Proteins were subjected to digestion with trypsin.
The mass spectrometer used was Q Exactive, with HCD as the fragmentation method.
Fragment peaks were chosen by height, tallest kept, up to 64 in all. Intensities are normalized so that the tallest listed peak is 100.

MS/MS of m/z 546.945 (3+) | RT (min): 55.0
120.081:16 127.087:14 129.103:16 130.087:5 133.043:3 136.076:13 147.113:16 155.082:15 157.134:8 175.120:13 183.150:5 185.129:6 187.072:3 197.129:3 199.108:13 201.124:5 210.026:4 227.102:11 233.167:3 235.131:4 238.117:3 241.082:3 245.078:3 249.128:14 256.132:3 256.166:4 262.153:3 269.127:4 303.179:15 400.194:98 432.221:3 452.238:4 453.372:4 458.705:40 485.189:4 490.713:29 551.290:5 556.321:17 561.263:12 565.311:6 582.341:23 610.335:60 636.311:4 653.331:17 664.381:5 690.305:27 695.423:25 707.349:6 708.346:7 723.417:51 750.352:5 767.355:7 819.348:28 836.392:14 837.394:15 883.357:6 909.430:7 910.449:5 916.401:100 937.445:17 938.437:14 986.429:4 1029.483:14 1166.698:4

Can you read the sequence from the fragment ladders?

The neutral mass calculated from the precursor m/z 546.945 and charge 3+ is 1637.813 Da.

y series (read from the C-terminus; start 19.018, water plus a proton):
y1 175.120: +156.102 = R
y2 303.179: +128.059 = Q
y3 432.221: +129.042 = E
y4 561.263: +129.042 = E
y5 690.305: +129.042 = E
y6 819.348: +129.043 = E
y7 916.401: +97.053 = P
y8 1029.483: +113.082 = L/I
Mass difference, last y ion to MH+: 609.34 = an unread stretch

b series (read from the N-terminus; start 1.007, a proton):
b 400.194: +399.187 = an unread stretch
b 610.335: +210.141 = possibly L/I + P
b 723.417: +113.082 = L/I

Combined: [399.187][210.141]LPEEEEQR. These steps give only the mass of each gap. Each L may be isoleucine.

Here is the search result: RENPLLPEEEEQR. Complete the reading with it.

REN weighs 399.187, for the gap of 399.187.
PL weighs 210.137, for the gap of 210.141.
Calculated mass 1637.801 Da; observed 1637.813 Da.

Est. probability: 0.99
Explained peaks: 175.120 is y1+ | 199.108 is int(PE-CO) | 227.102 is int(PE) | 249.128 is b4++ | 269.127 is b2-NH3+ | 303.179 is y2+ | 400.194 is b3+ | 432.221 is y3+ | 458.705 is y7++ | 485.189 is int(PEEE) | 561.263 is y4+ | 582.341 is a5+ | 610.335 is b5+ | 690.305 is y5+ | 695.423 is a6+ | 723.417 is b6+ | 819.348 is y6+ | 916.401 is y7+ | 1029.483 is y8+